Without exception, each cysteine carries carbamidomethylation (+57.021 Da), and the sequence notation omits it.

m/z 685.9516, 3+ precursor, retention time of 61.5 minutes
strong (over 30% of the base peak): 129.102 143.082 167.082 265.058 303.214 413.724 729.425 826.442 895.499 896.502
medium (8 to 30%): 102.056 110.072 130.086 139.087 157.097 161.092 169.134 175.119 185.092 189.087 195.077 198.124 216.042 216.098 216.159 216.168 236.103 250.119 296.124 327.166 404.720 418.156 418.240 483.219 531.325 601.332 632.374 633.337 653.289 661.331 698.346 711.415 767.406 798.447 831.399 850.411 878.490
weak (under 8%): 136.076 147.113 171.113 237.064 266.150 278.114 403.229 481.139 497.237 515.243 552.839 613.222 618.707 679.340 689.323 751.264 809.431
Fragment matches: y1 +K 147.11, y2 +R 303.21, y3 +D 418.24, y4 +L 531.33, y5 +T 632.37, y6 +P 729.43, y8++ +PS[Phospho] 497.24, b2 +TS 189.09, b5 +S[Phospho]KE 613.22, y1-H2O 129.10, y1-NH3 130.09, y6-H2O 711.42, y7-H3PO4 798.45, y8-H3PO4 895.50, b5-H3PO4 515.24, a2 161.09, precursor-H3PO4+++ 653.29, immonium E 102.06, y8-H3PO4 isotope 896.50
Top hit: TSS[Phospho]KESS[Phospho]PVPS[Phospho]PTLDRK
Confidence: 60%
Lower-ranked matches: TSSKES[Phospho]S[Phospho]PVPS[Phospho]PTLDRK, 15%; TSS[Phospho]KES[Phospho]SPVPS[Phospho]PTLDRK, 15%
Organism: Mus musculus | Neutral mass: 2054.833 Da

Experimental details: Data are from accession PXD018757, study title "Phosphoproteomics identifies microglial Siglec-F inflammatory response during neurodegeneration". In terms of species, the sample is from Mus musculus. The sample: method: TMT labelled, phosphopeptide enrichment, LC-MS/MS; extract: phosphotyrosine enrichment. Digestion: trypsin. Fragmentation = HCD.